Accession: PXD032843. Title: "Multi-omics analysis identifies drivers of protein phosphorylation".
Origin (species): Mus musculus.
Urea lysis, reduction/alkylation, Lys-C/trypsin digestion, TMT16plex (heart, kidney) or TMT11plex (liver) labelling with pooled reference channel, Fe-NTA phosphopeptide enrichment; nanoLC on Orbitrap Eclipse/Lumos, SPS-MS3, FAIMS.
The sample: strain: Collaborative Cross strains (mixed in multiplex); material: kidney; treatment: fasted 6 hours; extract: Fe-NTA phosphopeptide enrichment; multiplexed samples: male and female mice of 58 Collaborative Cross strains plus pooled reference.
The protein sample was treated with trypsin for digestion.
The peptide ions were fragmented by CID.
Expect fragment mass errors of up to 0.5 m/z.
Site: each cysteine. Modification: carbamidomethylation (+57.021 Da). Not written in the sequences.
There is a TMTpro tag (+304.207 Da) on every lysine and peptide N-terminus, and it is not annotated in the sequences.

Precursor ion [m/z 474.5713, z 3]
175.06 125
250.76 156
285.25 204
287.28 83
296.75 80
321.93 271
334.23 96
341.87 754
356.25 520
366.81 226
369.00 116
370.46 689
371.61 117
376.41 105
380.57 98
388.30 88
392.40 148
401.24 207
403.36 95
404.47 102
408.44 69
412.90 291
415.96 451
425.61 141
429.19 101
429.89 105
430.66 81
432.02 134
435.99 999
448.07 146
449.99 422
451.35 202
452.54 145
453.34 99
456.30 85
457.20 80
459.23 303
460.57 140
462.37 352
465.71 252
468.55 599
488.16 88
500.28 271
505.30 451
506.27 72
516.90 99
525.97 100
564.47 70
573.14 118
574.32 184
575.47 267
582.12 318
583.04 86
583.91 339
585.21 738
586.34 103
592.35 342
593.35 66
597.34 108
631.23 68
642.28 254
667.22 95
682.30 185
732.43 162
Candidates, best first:
1. SLSYS[Phospho]PVER | 99%
Mods: phosphorylation on S5
Chemical formula: C53[13C]7H98N13[15N]2O22P
Monoisotopic mass: 1420.6924 Da
Error: -0.2 ppm
Bond coverage: 6 of 8
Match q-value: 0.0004
Protein's organism: Mus musculus
Precursor neutral mass: 1420.692 Da
Stretches of unproven order: S1-L2, V7-E8
Peaks accounted for: 468.55 parent-H2O^3, 415.96 y6^2, 505.30 b2, 592.35 b3, 459.23 y7^2, 412.90 b5-H3PO4^2, 500.28 y4, 575.47 b8-H3PO4^2, 574.32 b3-H2O, 250.76 y4^2, 175.06 y1, 334.23 y5^2, 667.22 y5, 403.36 y3, 506.27 b2 iso1, 564.47 a3, 593.35 b3 iso1